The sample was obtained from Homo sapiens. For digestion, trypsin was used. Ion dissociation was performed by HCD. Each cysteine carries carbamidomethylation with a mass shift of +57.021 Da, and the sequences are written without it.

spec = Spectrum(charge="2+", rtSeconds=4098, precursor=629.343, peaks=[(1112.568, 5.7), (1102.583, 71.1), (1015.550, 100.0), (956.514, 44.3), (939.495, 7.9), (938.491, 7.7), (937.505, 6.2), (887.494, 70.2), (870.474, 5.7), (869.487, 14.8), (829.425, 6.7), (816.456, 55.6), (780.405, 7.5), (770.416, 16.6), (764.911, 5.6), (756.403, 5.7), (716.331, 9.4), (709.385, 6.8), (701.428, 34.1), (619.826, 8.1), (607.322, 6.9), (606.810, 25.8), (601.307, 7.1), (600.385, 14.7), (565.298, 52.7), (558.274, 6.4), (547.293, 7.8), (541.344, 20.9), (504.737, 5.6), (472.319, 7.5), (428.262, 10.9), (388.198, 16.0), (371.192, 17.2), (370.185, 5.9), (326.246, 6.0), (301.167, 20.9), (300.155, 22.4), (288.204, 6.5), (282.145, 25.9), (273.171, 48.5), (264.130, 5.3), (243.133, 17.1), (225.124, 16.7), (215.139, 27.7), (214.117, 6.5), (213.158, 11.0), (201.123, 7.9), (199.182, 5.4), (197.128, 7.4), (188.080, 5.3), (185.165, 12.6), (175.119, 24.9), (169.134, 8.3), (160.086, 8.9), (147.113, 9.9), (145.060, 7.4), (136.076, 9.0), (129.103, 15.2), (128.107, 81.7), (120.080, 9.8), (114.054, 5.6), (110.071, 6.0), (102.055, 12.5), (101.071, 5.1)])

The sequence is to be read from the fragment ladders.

For precursor m/z 629.343 and charge 2+: neutral mass 1256.671 Da.

In the y series, reading runs from the C-terminus and begins at water plus a proton (19.018):
y1 175.119: +156.101 = R
y2 288.204: +113.085 = L/I
y4 472.319: +184.115 = a gap that could be A + L/I
y5 600.385: +128.066 = Q
y6 701.428: +101.043 = T
y7 816.456: +115.028 = D
y8 887.494: +71.038 = A
y? 1015.550: +128.056 = a gap that could be Q, or A + G
y? 1102.583: +87.033 = S
Beyond the last y ion, up to the whole peptide (MH+): 155.10 = L/I with the terminal +42.01

The b series goes from the N-terminus, and its starting value is a proton (1.007):
b2 243.133: +242.126 = a gap that could be E + L/I, or K + N
b3 300.155: +57.022 = G
b4 371.192: +71.037 = A

Partial sequence: (ac)-LSGAADTQ(184.115 Da)LR. Leu and Ile weigh the same, so both are written L.

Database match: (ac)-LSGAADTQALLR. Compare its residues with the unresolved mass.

The gap of 184.115 is AL, calculated 184.121.
Total: 1256.672 Da calculated, 1256.671 Da from the precursor.

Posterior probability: 99%
Identified fragments: 175.12 y1 | 288.20 y2 | 472.32 y4 | 600.39 y5 | 701.43 y6 | 816.46 y7 | 887.49 y8 | 1015.55 y10 | 1102.58 y11 | 243.13 b2 | 300.16 b3 | 371.19 b4 | 869.49 y8-H2O | 870.47 y8-NH3 | 225.12 b2-H2O | 282.15 b3-H2O | 128.11 a1 | 215.14 a2 | 145.06 internal-SG | 101.07 imm. Q